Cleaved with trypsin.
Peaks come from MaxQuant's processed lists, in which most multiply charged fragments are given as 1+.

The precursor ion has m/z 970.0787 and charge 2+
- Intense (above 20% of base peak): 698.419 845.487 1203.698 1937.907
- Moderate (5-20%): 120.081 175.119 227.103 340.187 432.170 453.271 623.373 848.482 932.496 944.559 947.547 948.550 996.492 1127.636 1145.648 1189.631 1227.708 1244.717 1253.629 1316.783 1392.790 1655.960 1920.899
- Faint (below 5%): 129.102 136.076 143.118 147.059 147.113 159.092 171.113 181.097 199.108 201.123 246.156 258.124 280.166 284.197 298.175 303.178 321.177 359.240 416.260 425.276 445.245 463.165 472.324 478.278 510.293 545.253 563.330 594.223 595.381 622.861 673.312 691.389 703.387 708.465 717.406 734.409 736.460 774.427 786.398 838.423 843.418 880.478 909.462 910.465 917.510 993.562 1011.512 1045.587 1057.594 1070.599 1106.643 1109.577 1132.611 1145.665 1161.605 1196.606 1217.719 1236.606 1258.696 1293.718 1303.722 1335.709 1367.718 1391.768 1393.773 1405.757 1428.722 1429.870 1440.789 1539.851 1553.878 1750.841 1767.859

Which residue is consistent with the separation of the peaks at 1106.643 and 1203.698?
The distance between the peaks is 97.055, which fits the residue mass of proline (P), 97.053.

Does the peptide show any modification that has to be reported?
No, nothing to report.

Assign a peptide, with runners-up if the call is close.
GLLPELLPLLYDQTIIK
Confidence: 99%
Alternative assignments: none found

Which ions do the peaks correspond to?
147.113 y1 | 880.478 y7 | 993.562 y8 | 1106.643 y9 | 1203.698 y10 | 1316.783 y11 | 1429.870 y12 | 1655.960 y14 | 171.113 b2 | 284.197 b3 | 510.293 b5 | 623.373 b6 | 736.460 b7 | 129.102 y1-H2O | 143.118 a2 | 595.381 a6 | 708.465 a7 | 136.076 imm. Y

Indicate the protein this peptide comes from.
Cullin-associated NEDD8-dissociated protein 1 (LOC107804026, A0A1S4B3A6, Nicotiana tabacum), residues 1042 to 1058 (not unique: other genes encoding it, 1).